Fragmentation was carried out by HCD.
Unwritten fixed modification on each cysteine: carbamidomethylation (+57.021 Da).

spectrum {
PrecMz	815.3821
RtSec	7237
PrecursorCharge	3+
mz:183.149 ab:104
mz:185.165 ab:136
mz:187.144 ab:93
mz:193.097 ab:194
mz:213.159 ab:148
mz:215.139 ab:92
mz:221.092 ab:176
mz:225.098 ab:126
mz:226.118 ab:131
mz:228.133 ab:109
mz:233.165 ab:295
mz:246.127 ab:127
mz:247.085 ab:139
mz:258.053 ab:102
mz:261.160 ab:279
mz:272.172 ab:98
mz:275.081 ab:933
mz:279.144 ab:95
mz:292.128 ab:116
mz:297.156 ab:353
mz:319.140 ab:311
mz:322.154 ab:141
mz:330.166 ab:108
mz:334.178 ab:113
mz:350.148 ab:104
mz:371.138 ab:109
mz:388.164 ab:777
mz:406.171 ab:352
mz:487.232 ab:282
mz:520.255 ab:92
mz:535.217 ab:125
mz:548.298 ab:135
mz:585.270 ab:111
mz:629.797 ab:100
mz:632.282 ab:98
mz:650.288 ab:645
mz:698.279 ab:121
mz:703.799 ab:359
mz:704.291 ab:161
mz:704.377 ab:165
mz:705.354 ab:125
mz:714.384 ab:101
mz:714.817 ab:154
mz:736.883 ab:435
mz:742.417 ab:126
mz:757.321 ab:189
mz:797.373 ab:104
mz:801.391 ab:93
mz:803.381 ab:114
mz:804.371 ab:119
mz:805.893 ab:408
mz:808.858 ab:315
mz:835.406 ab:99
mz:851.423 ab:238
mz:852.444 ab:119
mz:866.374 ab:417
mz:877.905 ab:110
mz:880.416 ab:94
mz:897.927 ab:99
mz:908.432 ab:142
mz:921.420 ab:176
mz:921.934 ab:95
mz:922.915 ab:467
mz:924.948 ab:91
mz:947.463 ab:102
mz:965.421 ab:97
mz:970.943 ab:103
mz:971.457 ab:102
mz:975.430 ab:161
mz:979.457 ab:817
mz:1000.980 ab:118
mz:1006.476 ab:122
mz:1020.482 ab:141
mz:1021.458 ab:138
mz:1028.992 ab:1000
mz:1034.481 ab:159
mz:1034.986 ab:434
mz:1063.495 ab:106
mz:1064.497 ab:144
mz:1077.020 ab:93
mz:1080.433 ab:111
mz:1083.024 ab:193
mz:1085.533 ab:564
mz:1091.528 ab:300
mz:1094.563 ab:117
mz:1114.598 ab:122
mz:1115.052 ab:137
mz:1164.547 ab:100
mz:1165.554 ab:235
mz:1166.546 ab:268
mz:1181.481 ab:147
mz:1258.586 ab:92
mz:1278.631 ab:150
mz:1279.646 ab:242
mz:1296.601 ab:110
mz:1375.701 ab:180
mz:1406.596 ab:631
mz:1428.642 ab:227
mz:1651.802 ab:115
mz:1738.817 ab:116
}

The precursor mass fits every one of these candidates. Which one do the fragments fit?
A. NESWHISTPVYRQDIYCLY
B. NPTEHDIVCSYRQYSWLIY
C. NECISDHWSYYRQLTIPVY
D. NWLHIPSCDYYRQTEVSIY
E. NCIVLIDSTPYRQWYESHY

Best fit: E

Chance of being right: 99%
Assignments:
| m/z | ion |
|---|---|
| 319.14 | y2 |
| 406.17 | y3 |
| 535.22 | y4 |
| 698.28 | y5 |
| 1428.64 | y10 |
| 714.82 | y10^2 |
| 808.86 | y12^2 |
| 866.37 | y13^2 |
| 922.92 | y14^2 |
| 979.46 | y15^2 |
| 1028.99 | y16^2 |
| 1085.53 | y17^2 |
| 1165.55 | y18^2 |
| 275.08 | b2 |
| 388.16 | b3 |
| 487.23 | b4 |
| 1063.50 | b17^2 |
| 970.94 | y15-NH3^2 |
| 1020.48 | y16-NH3^2 |
| 1077.02 | y17-NH3^2 |
| 258.05 | b2-NH3 |
| 371.14 | b3-NH3 |
| 247.09 | a2 |